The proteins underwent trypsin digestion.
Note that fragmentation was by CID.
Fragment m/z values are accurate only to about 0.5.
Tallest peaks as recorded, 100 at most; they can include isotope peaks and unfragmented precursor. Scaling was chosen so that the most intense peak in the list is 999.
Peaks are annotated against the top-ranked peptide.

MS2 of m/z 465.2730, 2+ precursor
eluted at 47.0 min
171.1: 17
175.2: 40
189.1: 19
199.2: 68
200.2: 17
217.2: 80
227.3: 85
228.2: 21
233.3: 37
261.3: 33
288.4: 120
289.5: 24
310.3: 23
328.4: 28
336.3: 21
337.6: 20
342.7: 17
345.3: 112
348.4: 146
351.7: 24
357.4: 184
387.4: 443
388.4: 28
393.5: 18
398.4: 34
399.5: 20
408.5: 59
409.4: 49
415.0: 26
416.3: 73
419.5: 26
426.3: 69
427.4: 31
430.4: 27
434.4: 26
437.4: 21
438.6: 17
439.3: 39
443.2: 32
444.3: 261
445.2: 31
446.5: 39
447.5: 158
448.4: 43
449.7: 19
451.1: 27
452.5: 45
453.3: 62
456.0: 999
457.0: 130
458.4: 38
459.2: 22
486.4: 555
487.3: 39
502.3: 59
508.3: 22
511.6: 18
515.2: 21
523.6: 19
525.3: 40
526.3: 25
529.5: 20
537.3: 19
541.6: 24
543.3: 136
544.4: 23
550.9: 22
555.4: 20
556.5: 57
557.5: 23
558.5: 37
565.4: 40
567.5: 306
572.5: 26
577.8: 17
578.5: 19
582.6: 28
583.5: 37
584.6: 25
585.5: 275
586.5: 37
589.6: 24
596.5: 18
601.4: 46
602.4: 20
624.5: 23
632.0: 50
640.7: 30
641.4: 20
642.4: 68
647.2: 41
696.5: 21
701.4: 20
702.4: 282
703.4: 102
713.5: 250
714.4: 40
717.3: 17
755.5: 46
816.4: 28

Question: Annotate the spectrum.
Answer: 175.2 (y1) | 217.2 (b2) | 288.4 (y2) | 345.3 (b3) | 357.4 (y6(2+)) | 387.4 (y3) | 388.4 (y3+i) | 426.3 (b4-H2O) | 444.3 (b4) | 445.2 (b4+i) | 456.0 (p-H2O(2+)) | 486.4 (y4) | 487.3 (y4+i) | 525.3 (b5-H2O) | 543.3 (b5) | 544.4 (b5+i) | 585.5 (y5) | 586.5 (y5+i) | 624.5 (b6-H2O) | 642.4 (b6) | 696.5 (y6-NH3) | 713.5 (y6) | 714.4 (y6+i) | 755.5 (b7)

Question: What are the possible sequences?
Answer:
1) TDQVVVLR	99%

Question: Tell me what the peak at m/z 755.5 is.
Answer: The peak at m/z 755.5 belongs to b7, i.e. the first 7 residues (TDQVVVL), charge 1+.

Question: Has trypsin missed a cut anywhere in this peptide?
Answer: Missed sites: 0.

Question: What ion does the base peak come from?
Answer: m/z 456.0 is assigned as p-H2O(2+), that is, the whole peptide after loss of water.

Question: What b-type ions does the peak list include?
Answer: b2, b3, b4, b5, b6 and b7.